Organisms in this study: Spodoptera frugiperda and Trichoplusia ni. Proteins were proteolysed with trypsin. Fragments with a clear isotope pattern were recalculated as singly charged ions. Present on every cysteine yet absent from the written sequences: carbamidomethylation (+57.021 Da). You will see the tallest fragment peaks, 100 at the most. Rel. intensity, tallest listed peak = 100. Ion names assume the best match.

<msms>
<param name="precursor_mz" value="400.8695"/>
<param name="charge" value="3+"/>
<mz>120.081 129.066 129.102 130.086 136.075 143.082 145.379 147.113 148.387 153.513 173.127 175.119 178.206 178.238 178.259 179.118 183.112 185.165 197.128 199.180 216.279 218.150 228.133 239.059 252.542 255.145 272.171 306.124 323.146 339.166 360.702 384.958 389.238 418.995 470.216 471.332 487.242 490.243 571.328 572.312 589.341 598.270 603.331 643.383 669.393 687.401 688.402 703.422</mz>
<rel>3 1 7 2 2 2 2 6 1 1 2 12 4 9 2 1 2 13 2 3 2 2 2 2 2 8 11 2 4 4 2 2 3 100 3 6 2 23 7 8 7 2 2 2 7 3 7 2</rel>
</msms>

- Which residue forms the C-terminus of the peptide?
  That is arginine (R).

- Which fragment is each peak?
    175.119 y1 +R
  272.171 y2 +P
  490.243 y4 +SM
  603.331 y5 +I
  323.146 b3 +ANH
  470.216 b4 +F
  598.270 b5 +Q
  255.145 y2-NH3
  306.124 b3-NH3
  120.081 immonium F

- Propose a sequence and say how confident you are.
  ANHFQISMPR (confidence 99%)

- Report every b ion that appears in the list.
  b3, b4 and b5.

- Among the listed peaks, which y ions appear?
  y1, y2, y4 and y5.